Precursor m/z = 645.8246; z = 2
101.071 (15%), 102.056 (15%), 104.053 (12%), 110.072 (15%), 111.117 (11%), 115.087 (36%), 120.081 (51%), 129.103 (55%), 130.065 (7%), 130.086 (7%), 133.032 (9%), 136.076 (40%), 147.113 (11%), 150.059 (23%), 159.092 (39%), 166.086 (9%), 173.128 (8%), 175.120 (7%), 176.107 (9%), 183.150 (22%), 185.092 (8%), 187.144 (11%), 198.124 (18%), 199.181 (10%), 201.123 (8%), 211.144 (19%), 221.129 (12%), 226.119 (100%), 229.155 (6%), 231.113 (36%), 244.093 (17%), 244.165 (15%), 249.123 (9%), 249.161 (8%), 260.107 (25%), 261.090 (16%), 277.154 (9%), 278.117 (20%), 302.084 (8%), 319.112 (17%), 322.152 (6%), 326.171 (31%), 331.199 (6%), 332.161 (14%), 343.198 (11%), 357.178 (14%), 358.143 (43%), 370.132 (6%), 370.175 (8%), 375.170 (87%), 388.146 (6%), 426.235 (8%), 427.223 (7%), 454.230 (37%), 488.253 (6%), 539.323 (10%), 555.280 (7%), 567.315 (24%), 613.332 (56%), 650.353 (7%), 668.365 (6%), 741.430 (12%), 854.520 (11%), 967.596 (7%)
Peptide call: FTTPIDQLPQM - almost certain
Chemical formula: C58H91N13O18S | Monoisotopic mass: 1289.6326 Da | Explained intensity: 39% | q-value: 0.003 | Protein match: Transcription initiation factor IIB (TfIIB, P29052) | Position in protein: 305-315 | Measured neutral mass: 1289.635 Da
What each peak is:
| m/z | ion |
|---|---|
| 150.059 | y1 |
| 278.117 | y2 |
| 375.170 | y3 |
| 488.253 | y4 |
| 249.123 | b2 |
| 260.107 | y2-H2O |
| 261.090 | y2-NH3 |
| 358.143 | y3-NH3 |
| 231.113 | b2-H2O |
| 332.161 | b3-H2O |
| 221.129 | a2 |
| 326.171 | internal PID |
| 357.178 | internal IDQ |
| 454.230 | internal PIDQ |
| 567.315 | internal PIDQL |
| 101.071 | Imm-Q |
| 104.053 | Imm-M |
| 120.081 | Imm-F |

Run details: Species: Drosophila melanogaster. Proteolysis was carried out with trypsin. Note that the data were acquired on Q Exactive with HCD fragmentation.